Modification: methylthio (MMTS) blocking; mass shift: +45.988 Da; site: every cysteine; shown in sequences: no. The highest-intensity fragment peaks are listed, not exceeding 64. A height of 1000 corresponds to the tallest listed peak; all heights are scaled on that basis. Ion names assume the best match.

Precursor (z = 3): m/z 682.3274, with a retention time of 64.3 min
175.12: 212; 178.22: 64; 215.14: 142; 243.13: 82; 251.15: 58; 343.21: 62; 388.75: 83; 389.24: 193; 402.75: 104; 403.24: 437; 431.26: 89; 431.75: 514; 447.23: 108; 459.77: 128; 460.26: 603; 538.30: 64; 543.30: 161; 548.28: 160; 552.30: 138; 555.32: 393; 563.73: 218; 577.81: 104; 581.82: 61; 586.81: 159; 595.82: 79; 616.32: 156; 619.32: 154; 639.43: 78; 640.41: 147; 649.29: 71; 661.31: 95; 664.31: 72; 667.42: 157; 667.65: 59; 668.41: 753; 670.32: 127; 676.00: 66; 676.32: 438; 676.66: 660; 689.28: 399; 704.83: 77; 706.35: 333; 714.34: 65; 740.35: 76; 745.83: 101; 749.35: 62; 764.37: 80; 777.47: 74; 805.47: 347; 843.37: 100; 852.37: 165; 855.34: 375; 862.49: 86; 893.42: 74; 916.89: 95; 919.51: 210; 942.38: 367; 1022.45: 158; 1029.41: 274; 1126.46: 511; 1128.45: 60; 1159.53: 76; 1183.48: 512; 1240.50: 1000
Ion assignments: y1 (175.12), internal Q[+0.9840]L-CO (215.14), internal Q[+0.9840]L (243.13), internal LH (251.15), b7²⁺ (403.24), b8²⁺ (431.75), y4 (447.23), b9²⁺ (460.26), b5-NH3 (538.30), b11-H2O²⁺ (543.30), y5 (548.28), b11²⁺ (552.30), b5 (555.32), y11²⁺ (563.73), b12-H2O²⁺ (586.81), b12²⁺ (595.82), y6 (619.32), a6 (640.41), b13-H2O²⁺ (661.31), b6 (668.41), b13²⁺ (670.32), precursor-H2O³⁺ (676.32), precursor-NH3³⁺ (676.66), y14²⁺ (689.28), b14-H2O²⁺ (704.83), y7 (706.35), b15-H2O²⁺ (740.35), y15²⁺ (745.83), b15²⁺ (749.35), a7 (777.47), b7 (805.47), y8 (855.34), b8 (862.49), b9 (919.51), y9 (942.38), y10 (1029.41), y11 (1126.46), y12 (1183.48), y13 (1240.50)
Possible sequences:
- RVLGQ[+0.9840]LHGGPSSCSATGTNR, fairly high
PTMs: deamidation on Q5
Molecular formula: C81H137N29O29S2
Calculated mass: 2043.9578 Da
Bond coverage: 13 of 19
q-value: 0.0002
Measured neutral mass: 2043.960 Da
Order not fixed by the main ion series: R1-Q5, G17-N19

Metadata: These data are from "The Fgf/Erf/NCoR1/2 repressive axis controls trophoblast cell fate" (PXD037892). Material from Mus musculus was analysed. Sample conditions: strain: TSGFP trophoblast stem cell line; material: trophoblast stem cells; genotype: Tbl1x-3xFlag overexpression; treatment: PD0325901; dose: 3 µM; extract: anti-FLAG co-immunoprecipitation of nuclear extract, on-bead digest; method: Orbitrap Fusion Lumos. Digestion was done with trypsin. Fragmentation method: HCD.